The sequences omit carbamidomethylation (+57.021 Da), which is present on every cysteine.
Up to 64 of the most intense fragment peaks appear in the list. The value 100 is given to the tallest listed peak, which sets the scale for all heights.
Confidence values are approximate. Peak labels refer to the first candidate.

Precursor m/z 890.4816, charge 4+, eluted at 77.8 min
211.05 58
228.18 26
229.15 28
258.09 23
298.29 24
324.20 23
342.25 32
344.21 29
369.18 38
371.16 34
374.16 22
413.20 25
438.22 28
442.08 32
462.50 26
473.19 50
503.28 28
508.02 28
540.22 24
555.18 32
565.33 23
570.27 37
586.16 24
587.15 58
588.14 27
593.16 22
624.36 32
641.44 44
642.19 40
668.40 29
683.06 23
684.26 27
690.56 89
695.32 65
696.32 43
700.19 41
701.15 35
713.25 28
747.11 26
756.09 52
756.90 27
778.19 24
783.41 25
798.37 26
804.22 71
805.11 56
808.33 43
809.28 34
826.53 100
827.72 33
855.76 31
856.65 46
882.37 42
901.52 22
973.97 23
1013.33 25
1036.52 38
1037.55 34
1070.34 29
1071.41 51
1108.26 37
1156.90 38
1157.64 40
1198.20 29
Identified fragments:
* 374.16 = y3 +RAK
* 503.28 = y4 +E
* 684.26 = y5 +T[+79.9663]
* 1013.33 = y8 +TID
* 1070.34 = y9 +G
* 690.56 = y12++ +PLV
* 756.09 = y13++ +M
* 804.22 = y21+++
* 298.29 = b3 +IAL
* 555.18 = b5 +QE
* 668.40 = b6 +L
* 826.53 = b8 +SA
* 462.50 = b9++ +P
* 1036.52 = b10 +L
* 747.11 = b14++ or y13-H2O++
* 1156.90 = y20++ or y21-H3PO4++
* 827.72 = b8 isotope
Possible identities:
1) IALQELSAPLIPVFENITVMPLVGTIDT[+79.9663]ERAK [95%]
Calculated monoisotopic mass: 3557.8820 Da
Precursor mass error: +4.3 ppm
Cleavages seen: 14 of 31
Protein match: RsbT co-antagonist protein RsbRA (rsbRA, P42409)
Residues: 144-175
Taxon: Bacillus subtilis
Measured neutral mass: 3557.897 Da
Order not fixed by the main ion series: I1-L3, Q4-E5, S7-A8, P12-V19, P21-V23, T25-D27, R30-K32

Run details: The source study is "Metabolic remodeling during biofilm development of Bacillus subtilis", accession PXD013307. organism=Bacillus subtilis subsp. subtilis NCIB 3610 = ATCC 6051 = DSM 10. Recorded for this sample: strain: NCIB 3610; material: pellicle biofilm cells; time: 28 h. Digestion protease: trypsin. Fragmentation used: HCD. Fragment tolerance: 0.5 m/z.